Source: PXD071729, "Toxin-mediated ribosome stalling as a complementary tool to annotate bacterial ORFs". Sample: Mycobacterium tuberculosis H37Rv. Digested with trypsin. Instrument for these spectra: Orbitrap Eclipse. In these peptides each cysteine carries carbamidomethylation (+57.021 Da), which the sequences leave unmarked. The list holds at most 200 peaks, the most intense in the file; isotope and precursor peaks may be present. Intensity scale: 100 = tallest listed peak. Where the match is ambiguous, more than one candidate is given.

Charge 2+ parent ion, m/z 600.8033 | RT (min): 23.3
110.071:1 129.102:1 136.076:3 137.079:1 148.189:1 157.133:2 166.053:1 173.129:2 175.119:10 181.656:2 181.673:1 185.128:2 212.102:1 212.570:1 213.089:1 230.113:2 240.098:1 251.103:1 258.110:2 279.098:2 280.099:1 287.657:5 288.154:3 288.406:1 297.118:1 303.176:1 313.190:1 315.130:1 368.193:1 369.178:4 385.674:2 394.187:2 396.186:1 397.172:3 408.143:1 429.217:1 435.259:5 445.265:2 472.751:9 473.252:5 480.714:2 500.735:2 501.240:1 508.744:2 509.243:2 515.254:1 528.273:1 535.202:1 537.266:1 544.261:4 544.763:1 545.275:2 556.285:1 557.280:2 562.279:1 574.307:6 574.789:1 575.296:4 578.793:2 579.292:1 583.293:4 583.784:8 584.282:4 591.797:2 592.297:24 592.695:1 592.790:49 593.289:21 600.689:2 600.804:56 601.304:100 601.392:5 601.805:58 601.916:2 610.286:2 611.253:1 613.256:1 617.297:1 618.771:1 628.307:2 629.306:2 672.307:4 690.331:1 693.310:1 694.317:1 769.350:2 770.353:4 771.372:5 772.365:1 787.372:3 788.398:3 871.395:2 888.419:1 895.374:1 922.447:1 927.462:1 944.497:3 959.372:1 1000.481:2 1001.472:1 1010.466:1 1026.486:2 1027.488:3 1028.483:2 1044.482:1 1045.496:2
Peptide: LAQTPDERDR - 0.99
Mods: none; Elemental formula: C48H81N17O19; Error: +2.2 ppm; Matched intensity: 26%; Species: Mycobacterium tuberculosis; Precursor neutral mass: 1199.592 Da; Residues the ladder does not order: P5-D6, E7-D9
Peak annotations: 157.133 = a2, 175.119 = y1, 185.128 = b2, 313.190 = b3, 385.674 = y6-NH3++, 394.187 = y6++, 429.217 = y3-NH3, 508.744 = y8++, 509.243 = y8++ iso1, 544.261 = y9++, 544.763 = y9++ iso1, 557.280 = y4-H2O, 575.296 = y4, 591.797 = parent-H2O++, 592.297 = parent-NH3++, 600.804 = parent++, 613.256 = internal PDERD, 672.307 = y5-H2O, 769.350 = y6-H2O, 770.353 = y6-NH3, 787.372 = y6, 871.395 = y7-NH3, 888.419 = y7, 1026.486 = b9